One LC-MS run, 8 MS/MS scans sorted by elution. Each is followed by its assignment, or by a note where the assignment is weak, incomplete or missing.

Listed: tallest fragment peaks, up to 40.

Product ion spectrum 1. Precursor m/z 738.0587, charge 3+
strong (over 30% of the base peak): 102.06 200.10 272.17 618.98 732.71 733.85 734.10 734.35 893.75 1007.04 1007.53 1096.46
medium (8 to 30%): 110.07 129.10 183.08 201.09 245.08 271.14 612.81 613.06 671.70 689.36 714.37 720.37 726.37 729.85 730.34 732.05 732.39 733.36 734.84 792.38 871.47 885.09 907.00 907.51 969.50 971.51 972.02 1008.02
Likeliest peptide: AQAEASKRPPGHGATEVLHQK
Confidence in the match: 0.90
Fragment annotation:
102.06,Imm-E
110.07,Imm-H
129.10,y1-H2O
183.08,b2-NH3
200.10,b2
271.14,b3
671.70,y19+++
732.05,prec-H2O+++
732.39,prec-NH3+++
871.47,y16++
907.00,y17++
907.51,y8-H2O
969.50,b19++
1007.04,y19++
1007.53,y19++ 13C

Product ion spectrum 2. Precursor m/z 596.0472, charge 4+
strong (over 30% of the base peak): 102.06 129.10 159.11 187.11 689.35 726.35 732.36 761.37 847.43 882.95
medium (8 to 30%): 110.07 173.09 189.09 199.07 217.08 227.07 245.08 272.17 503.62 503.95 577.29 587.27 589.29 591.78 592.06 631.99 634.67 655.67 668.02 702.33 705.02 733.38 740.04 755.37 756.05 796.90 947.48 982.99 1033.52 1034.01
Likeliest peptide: VSETAEATANKAAEM(ox)KEATREK
Confidence in the match: 0.90
Fragment annotation:
102.06,Imm-E
129.10,y1-H2O
159.11,a2
173.09,internal TA
187.11,b2
189.09,internal SE-CO
199.07,internal SE-H2O
217.08,internal SE
591.78,prec-NH3++++
631.99,y17+++
655.67,y18+++
689.35,y19+++
732.36,y20+++
733.38,y6
761.37,y13++
796.90,y14++
847.43,y15++
882.95,y16++
947.48,y17++
982.99,y18++
1033.52,y19++

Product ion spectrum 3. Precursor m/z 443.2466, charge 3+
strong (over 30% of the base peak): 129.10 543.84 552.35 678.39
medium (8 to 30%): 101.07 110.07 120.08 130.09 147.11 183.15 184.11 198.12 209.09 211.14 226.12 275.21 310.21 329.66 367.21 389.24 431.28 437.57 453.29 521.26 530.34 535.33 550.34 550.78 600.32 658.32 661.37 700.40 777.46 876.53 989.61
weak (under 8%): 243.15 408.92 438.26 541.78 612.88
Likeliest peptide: KVESLIHDATSK
Confidence in the match: 0.90
Fragment annotation:
110.07,Imm-H
129.10,y1-H2O
130.09,y1-NH3
147.11,y1
211.14,b2-NH3
329.66,y6++
437.57,prec-NH3+++
521.26,y5
541.78,y10-H2O++
550.78,y10++
600.32,y11++
658.32,y6

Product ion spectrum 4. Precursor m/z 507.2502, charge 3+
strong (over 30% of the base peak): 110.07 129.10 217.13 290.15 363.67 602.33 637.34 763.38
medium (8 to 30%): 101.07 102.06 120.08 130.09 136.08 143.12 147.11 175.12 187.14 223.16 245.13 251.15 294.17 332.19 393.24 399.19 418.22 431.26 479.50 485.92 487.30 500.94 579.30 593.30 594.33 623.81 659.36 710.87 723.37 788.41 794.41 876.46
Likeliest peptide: RHVADM(ox)AEYVGQK
Confidence in the match: 0.99
Fragment annotation:
101.07,Imm-Q
102.06,Imm-E
110.07,Imm-H
129.10,y1-H2O
130.09,y1-NH3
136.08,Imm-Y
147.11,y1
290.15,b5++
294.17,b2
332.19,y3
363.67,b6++
393.24,b3
399.19,b7++
431.26,y4
485.92,prec-CH4SO+++
579.30,b5
594.33,y5
723.37,y6
794.41,y7

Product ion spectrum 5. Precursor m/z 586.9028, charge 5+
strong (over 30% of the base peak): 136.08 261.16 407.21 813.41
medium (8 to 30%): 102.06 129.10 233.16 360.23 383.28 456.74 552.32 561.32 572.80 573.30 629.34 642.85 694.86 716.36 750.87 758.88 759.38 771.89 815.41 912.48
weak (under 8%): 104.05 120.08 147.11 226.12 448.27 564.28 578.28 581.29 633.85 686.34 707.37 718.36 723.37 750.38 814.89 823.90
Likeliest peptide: RLLPEKGTPEYEEMINNHEKAYLR
Confidence in the match: 0.90
Fragment annotation:
102.06,Imm-E
104.05,Imm-M
136.08,Imm-Y
360.23,b6-H2O++
383.28,b3
448.27,b8++
552.32,b10-H2O++
561.32,b10++
564.28,y9-NH3++
572.80,y9++
573.30,y9++ 13C
629.34,y10++
633.85,b11-H2O++
642.85,b11++
686.34,y11-NH3++
694.86,y11++
707.37,b12++
750.38,y12-H2O++
750.87,y12-NH3++
759.38,y12++
771.89,b13++
814.89,y13-H2O++
823.90,y13++

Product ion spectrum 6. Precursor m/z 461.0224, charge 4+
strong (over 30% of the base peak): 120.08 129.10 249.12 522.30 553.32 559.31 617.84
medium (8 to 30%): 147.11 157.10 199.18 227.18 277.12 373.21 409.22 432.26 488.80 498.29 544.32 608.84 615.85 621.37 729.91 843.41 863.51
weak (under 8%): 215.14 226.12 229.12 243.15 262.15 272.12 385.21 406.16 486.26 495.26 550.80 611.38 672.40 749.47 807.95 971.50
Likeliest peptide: IIGVDLLPNRFEQAKK
Confidence in the match: 0.90
Fragment annotation:
120.08,Imm-F
129.10,y1-H2O
147.11,y1
157.10,internal GV
199.18,a2
227.18,b2
229.12,internal DL
272.12,internal GVD
373.21,y9+++
385.21,internal IGVD
498.29,b5
550.80,y9-NH3++
559.31,y9++
611.38,b6
615.85,y10++
672.40,y11++
729.91,y12++
807.95,y14++
Likely interfering peptide: FEEINKVLFSR [z=3] - y2 262.15, b2 277.12, b3 406.16, y3 409.22, y4 522.30, y5 621.37, y6 749.47, y7 863.51

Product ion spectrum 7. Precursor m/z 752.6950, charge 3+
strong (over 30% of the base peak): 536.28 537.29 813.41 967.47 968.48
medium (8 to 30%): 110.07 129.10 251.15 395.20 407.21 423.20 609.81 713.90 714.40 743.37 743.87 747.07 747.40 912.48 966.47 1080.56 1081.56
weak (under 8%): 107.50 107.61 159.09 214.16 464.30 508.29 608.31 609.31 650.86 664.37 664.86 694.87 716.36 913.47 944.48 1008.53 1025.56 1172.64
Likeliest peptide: WGNEAFGKYC(cam)QSLQNIANR
Confidence in the match: 0.60
Fragment annotation:
159.09,Imm-W
1025.56,y9-H2O

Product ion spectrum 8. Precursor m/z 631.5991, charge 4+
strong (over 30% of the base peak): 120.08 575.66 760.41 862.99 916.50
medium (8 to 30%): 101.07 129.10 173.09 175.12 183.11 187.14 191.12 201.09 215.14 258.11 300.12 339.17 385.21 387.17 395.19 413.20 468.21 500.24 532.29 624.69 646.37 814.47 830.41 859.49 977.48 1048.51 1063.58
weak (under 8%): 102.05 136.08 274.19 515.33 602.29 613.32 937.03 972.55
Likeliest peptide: (pyro)-QVQELAFPGSAQDVERLLKKQR
Confidence in the match: 0.90
Fragment annotation:
101.07,Imm-Q
102.05,Imm-E
120.08,Imm-F
175.12,y1
183.11,a2
258.11,internal QE
339.17,b3
468.21,b4
575.66,y15+++
624.69,y16+++
814.47,y14++
862.99,y15++
Likely interfering peptide: EAFGVNMQIVR [z=2] - b2 201.09, y2 274.19, y4 515.33, y5 646.37, y6 760.41, y7 859.49, y8 916.50, y9 1063.58

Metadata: Conditions of this sample: material: tempeh; extract: SDS lysate, S-Trap tryptic peptides. Digest: trypsin. Acquisition details: instrument Orbitrap Exploris 480, fragmentation HCD.